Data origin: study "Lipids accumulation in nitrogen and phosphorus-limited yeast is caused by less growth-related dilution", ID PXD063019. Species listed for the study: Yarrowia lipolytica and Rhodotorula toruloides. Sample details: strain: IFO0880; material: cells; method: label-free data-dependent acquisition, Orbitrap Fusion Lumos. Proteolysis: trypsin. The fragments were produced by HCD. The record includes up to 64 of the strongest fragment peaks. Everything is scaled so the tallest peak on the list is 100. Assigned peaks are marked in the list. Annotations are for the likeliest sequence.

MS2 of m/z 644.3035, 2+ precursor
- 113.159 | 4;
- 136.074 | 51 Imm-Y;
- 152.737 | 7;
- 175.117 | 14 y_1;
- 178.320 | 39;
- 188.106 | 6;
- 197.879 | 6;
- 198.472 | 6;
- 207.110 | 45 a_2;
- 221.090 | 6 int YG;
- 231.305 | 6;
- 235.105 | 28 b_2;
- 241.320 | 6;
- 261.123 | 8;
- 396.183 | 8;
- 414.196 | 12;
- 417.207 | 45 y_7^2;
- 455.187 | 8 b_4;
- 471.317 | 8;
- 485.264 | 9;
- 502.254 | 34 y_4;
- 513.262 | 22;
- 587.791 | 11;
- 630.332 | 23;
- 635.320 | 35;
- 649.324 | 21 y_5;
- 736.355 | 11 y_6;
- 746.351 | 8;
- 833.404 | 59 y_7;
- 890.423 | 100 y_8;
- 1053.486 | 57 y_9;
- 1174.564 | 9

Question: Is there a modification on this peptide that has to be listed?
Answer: No, nothing to report.

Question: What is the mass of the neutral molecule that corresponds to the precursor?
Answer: First m/z − 1.00728, then × 2: 1286.592 Da.

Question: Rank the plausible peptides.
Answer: AYYGPSFPTER, confident

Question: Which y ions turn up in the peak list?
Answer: y1, y4, y5, y6, y7, y8 and y9.

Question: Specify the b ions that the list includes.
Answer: b2 and b4.

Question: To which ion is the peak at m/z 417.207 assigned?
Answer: That's y_7^2 at m/z 417.207, in other words the last 7 residues (PSFPTER), charge 2+.